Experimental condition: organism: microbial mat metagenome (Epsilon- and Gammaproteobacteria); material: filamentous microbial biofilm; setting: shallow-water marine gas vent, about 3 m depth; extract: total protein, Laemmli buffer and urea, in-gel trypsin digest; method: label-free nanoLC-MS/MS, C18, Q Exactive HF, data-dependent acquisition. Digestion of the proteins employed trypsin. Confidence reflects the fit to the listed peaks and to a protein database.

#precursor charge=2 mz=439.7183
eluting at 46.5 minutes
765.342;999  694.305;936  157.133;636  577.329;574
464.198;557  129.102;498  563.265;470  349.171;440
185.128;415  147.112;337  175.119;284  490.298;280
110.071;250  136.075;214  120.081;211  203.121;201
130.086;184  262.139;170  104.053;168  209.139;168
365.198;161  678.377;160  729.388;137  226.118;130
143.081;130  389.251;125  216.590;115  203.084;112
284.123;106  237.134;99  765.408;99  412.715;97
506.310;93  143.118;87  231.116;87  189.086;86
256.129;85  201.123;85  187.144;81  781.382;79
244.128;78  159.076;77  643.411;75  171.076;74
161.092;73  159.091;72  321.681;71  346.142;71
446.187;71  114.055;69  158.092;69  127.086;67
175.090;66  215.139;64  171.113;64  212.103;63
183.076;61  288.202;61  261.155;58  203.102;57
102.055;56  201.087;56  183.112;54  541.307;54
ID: LAMVDSDK
Confidence in the match: near certain, 99%
Modifications: none; Elemental formula: C36H63N9O14S; Monoisotopic mass: 877.4215 Da; Explained intensity: 55%; Bonds covered: 7 of 7; Precursor neutral mass: 877.422 Da; Residues whose order the peaks leave open: none
Peak identities:
- y1, 147.112
- y2, 262.139
- y3, 349.171
- y4, 464.198
- y5, 563.265
- y6, 694.305
- y7, 765.342
- b2, 185.128
- y1-H2O, 129.102
- y1-NH3, 130.086
- y2-H2O, 244.128
- y4-H2O, 446.187
- a2, 157.133
- internal-AM-CO, 175.090
- internal-AM, 203.084
- internal-MV-CO, 203.121
- internal-MV, 231.116
- internal-MVD, 346.142
- imm M, 104.053